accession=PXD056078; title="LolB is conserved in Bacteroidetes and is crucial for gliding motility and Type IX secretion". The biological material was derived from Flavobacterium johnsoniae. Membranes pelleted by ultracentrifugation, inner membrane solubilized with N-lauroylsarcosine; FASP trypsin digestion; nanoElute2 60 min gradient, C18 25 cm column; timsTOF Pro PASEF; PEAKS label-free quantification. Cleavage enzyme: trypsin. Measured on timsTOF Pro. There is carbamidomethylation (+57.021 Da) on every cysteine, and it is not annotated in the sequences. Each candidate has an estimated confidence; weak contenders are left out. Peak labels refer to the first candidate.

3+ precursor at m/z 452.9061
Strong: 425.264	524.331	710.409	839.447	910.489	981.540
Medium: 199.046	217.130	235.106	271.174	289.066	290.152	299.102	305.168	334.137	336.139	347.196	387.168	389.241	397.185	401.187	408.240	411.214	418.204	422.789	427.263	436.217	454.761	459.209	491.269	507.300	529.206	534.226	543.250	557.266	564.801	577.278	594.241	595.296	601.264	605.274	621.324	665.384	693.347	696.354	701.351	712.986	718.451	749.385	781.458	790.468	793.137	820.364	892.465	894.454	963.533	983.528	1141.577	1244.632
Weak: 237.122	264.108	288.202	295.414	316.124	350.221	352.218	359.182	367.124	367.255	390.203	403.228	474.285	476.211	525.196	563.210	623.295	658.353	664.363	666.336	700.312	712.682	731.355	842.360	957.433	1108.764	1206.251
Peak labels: 271.174 y2-NH3 | 288.202 y2 | 290.152 internal FAA | 334.137 internal DFA | 347.196 y5-NH3^2 | 350.221 internal VHL | 387.168 internal AEW | 408.240 y3-NH3 | 425.264 y3 | 491.269 y8^2 | 507.300 y4-NH3 | 524.331 y4 | 564.801 y9^2 | 710.409 y5 | 839.447 y6 | 892.465 y7-H2O | 910.489 y7 | 963.533 y8-H2O | 981.540 y8
Ranked matches:
  IDFAAEWVHLR (high, 99%)
Modified residues: none
Chemical formula: C64H93N17O16
Precursor error: -1.6 ppm
Explained intensity: 50%
Bonds covered: 8 of 10
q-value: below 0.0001
Taxon: Flavobacterium johnsoniae
Measured neutral mass: 1355.696 Da